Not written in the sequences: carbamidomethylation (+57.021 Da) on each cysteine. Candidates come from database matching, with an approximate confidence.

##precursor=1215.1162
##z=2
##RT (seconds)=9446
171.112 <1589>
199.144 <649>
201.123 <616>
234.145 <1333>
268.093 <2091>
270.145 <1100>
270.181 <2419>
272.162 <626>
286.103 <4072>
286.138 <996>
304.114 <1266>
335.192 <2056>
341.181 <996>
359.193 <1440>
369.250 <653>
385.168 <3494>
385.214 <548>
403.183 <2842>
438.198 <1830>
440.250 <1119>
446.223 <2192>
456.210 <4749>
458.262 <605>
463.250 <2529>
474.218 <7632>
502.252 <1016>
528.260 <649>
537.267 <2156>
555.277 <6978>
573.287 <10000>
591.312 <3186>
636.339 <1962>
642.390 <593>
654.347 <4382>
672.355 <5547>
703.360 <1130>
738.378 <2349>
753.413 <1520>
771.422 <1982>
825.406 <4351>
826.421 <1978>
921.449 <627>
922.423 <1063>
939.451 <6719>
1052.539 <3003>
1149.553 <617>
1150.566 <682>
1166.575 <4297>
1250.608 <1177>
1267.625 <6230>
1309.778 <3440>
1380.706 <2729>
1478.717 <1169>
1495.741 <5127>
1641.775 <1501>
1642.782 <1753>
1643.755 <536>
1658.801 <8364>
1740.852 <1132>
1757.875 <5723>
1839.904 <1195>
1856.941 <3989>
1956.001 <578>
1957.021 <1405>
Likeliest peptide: DSTVAVVVYDITNLNSFQQTSK
Certainty: very strong
Modifications: none
Molecular formula: C106H169N27O38
Monoisotopic mass: 2428.2122 Da
Protein match: Ras-related protein Rab-6B (Rab6b, P61294)
Position in protein: 85-106
Organism: Mus musculus
Residues whose order the peaks leave open: D1-T3, S21-K22
Peaks accounted for:
internal VA	171.112
internal VV	199.144
internal TV	201.123
y2	234.145
internal VAV	270.181
internal TVA	272.162
b3-H2O	286.103
b3	304.114
y3	335.192
internal STVA	359.193
internal VAVV	369.250
b4-H2O	385.168
b4	403.183
y4-NH3	446.223
b5-H2O	456.210
y4	463.250
b5	474.218
b6-H2O	555.277
b6	573.287
y5	591.312
b7-H2O	654.347
b7	672.355
y6	738.378
b8-H2O	753.413
b8	771.422
y7	825.406
y8-H2O	921.449
y8-NH3	922.423
y8	939.451
y9	1052.539
y10-NH3	1149.553
y10-NH3 isotope	1150.566
y10	1166.575
y11-NH3	1250.608
y11	1267.625
y12	1380.706
y13-NH3	1478.717
y13	1495.741
y14-NH3	1641.775
y14-NH3 isotope	1642.782
y14	1658.801
y15-NH3	1740.852
y15	1757.875
y16-NH3	1839.904
y16	1856.941
y17	1956.001

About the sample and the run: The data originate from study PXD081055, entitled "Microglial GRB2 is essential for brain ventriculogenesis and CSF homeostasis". organism=Mus musculus. Conditions of this sample: material: whole brain; genotype: microglia-specific Grb2 knockout (Cx3cr1-Cre Grb2 fl/fl); health: hydrocephalus. Enzymatic digestion was performed using trypsin. The mass spectrometer used was Q Exactive Plus, with HCD as the fragmentation method.